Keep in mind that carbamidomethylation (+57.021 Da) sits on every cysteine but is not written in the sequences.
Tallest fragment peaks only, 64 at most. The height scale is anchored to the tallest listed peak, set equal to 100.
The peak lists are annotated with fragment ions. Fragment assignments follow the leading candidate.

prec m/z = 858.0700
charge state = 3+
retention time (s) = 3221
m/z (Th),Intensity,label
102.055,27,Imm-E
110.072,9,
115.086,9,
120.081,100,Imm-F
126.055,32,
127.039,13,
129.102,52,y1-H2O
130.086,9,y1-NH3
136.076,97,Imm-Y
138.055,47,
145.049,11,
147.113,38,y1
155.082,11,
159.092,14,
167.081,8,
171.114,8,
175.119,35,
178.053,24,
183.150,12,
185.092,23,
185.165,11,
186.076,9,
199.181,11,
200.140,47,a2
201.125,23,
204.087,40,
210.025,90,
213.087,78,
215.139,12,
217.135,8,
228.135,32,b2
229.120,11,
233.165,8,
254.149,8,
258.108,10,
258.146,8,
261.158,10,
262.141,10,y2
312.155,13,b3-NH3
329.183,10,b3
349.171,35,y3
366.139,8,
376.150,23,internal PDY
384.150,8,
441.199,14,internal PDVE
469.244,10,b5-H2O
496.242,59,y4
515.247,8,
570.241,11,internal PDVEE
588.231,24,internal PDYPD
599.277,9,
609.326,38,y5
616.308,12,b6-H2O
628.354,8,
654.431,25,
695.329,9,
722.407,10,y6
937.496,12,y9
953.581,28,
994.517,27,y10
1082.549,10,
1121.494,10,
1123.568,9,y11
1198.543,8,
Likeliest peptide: NLTGTFPDYPDVEEGGSAIIFSDK (confidence 90%)
Modifications: none; Molecular formula: C115H170N26O41; Backbone bonds with an ion: 11 of 23; From protein: Dynein regulatory complex protein 11 (IQCA1, Q86XH1); Residues: 310-333; Precursor neutral mass: 2571.188 Da

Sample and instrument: Material from Homo sapiens was analysed. Sample details: material: ejaculated spermatozoa. The protease used was trypsin. These are HCD spectra.